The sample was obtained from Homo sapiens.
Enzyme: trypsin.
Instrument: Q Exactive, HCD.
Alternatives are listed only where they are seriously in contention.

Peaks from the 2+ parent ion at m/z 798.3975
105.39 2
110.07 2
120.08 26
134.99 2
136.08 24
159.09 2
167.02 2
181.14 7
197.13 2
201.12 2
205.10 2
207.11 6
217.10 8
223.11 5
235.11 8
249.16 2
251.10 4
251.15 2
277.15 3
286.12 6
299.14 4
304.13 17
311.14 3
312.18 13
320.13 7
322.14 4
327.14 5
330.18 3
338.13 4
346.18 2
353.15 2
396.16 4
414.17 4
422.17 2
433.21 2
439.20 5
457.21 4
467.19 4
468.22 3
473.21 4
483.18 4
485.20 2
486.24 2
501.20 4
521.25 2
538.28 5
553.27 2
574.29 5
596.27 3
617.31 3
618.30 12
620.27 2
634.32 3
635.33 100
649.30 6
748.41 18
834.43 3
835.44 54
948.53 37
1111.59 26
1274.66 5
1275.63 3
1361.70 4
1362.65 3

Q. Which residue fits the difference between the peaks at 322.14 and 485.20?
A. The spacing of 163.06 matches tyrosine (Y), whose residue mass is 163.06.

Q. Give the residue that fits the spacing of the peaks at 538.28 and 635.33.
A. The two peaks differ by 97.05; this matches proline (P), residue mass 97.05.

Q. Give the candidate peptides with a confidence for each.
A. {"FSSYYLSLPPEMR(+6.02)": "99%"}

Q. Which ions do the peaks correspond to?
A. 120.08 is immonium F; 136.08 is immonium Y; 181.14 is y1; 201.12 is internal LS; 207.11 is a2; 217.10 is b2-H2O; 223.11 is internal SY-CO; 235.11 is b2; 249.16 is internal YL-CO; 251.10 is internal SY; 277.15 is internal YL; 299.14 is internal YY-CO; 304.13 is b3-H2O; 312.18 is y2; 320.13 is internal SSY-H2O; 322.14 is b3; 327.14 is internal YY; 338.13 is internal SSY; 396.16 is internal SYY-H2O; 414.17 is internal SYY; 457.21 is a4; 467.19 is b4-H2O; 485.20 is b4; 501.20 is internal SSYY; 521.25 is y4-NH3; 538.28 is y4; 617.31 is y5-H2O; 618.30 is y5-NH3; 635.33 is y5; 748.41 is y6; 835.44 is y7; 948.53 is y8; 1111.59 is y9; 1274.66 is y10

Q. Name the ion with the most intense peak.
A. What appears at m/z 635.33 is y5, namely the last 5 residues (PPEMR), charge 1+.

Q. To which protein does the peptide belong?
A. Asparagine synthetase [glutamine-hydrolyzing] (ASNS, P08243), residues 425 to 437.